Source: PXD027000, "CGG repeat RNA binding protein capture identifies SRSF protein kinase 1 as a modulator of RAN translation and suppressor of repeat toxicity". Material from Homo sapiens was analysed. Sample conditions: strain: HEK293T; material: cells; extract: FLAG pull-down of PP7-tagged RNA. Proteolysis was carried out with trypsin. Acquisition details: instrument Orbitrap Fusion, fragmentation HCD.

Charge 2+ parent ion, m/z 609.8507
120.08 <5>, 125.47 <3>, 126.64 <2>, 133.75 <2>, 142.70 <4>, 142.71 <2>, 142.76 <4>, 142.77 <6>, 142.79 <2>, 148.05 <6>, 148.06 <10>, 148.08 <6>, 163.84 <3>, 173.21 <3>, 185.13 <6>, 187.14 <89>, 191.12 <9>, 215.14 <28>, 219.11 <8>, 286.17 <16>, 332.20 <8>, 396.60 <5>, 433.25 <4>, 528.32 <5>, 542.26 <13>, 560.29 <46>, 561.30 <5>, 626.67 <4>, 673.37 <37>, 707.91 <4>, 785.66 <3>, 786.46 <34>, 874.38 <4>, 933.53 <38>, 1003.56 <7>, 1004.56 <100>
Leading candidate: TIAFLLPMFR[Label:13C(6)15N(4)]
How sure: 99%
PTMs: a heavy SILAC label on R10; Elemental formula: C53[13C]6H93N9[15N]4O12S; Mass error: -0.1 ppm; Share of listed intensity explained: 81%; Cleavages seen: 7 of 9; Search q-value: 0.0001; Protein's organism: Homo sapiens; Observed mass: 1217.687 Da; Order taken from the database: T1-I2, P7-M8
What each peak is: 1004.56 y8, 187.14 a2, 560.29 y4, 933.53 y7, 673.37 y5, 786.46 y6, 215.14 b2, 286.17 b3, 191.12 AF-CO internal, 219.11 AF internal, 332.20 y2, 185.13 y1, 528.32 b5-H2O, 120.08 imm. F, 433.25 b4